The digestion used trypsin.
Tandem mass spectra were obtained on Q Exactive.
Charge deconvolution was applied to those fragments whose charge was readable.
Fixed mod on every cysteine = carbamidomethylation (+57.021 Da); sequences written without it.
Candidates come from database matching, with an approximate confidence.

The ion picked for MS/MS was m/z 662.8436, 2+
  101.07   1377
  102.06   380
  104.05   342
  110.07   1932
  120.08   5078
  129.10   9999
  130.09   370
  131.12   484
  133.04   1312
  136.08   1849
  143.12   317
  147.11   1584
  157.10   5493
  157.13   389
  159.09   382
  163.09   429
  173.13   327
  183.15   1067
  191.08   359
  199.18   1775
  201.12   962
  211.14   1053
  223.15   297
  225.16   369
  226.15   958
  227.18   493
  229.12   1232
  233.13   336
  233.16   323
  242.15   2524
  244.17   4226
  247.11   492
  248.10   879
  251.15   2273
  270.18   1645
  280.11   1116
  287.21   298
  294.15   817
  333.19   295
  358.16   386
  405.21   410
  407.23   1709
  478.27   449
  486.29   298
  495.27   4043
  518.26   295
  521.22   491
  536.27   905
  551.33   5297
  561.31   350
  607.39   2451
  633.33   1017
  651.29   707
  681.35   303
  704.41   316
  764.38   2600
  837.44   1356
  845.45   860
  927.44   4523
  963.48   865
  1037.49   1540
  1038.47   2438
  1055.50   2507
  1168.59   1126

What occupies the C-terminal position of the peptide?
K, that is, lysine.

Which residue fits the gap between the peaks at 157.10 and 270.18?
The observed gap, 113.08, agrees with the residue mass of leucine or isoleucine (L/I), 113.08.

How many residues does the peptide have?
10 residues long.

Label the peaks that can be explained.
imm Q 101.07
imm E 102.06
a1 129.10
y1-17 130.09
imm Y 136.08
y1 147.11
b1 157.10
int(LD-28) 201.12
y2-18 226.15
int(LD) 229.12
int(IQ) 242.15
y2 244.17
b2 270.18
int(LDE) 358.16
int(IQY) 405.21
y3 407.23
y4-18 518.26
int(YLDE) 521.22
y4 536.27
b4 561.31
y6 764.38
y7 927.44
y8-18 1037.49
y8-17 1038.47
y8 1055.50
y9 1168.59

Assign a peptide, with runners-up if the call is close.
[Carbamyl]-IIQYLDEYPK
Posterior probability: 0.90